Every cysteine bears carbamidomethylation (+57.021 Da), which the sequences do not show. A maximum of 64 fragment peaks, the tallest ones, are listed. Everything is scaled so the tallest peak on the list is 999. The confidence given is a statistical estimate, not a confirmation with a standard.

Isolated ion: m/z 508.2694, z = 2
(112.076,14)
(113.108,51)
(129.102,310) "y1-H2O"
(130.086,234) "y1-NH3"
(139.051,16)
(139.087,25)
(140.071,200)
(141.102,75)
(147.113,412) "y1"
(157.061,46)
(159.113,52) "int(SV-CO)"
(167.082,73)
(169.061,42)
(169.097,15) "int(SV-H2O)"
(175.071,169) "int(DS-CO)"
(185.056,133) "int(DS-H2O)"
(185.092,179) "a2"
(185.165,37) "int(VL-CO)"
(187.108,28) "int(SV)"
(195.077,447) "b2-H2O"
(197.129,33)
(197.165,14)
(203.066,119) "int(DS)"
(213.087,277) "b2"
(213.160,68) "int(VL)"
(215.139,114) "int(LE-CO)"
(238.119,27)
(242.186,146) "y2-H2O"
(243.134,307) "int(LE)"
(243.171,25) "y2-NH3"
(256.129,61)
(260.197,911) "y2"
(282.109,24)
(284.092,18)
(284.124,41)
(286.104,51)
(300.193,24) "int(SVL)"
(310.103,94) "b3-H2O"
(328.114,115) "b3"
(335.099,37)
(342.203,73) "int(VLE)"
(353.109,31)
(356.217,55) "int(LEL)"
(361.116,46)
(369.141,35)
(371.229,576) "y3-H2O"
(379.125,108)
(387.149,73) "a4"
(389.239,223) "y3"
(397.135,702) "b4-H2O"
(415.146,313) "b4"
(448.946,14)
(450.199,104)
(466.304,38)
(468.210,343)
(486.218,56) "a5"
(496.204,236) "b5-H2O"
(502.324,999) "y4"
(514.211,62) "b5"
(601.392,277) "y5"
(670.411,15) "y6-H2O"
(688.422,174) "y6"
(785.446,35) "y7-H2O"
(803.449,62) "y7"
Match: (pyro)-QTDSVLELK - very high, 99%
Chemical formula: C44H74N10O17
Precursor mass error: +0.9 ppm
Share of listed intensity explained: 84%
Taxon: Homo sapiens
Observed mass: 1014.524 Da

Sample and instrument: The sample was taken from Homo sapiens. The digestion used trypsin. Spectra were acquired by HCD fragmentation.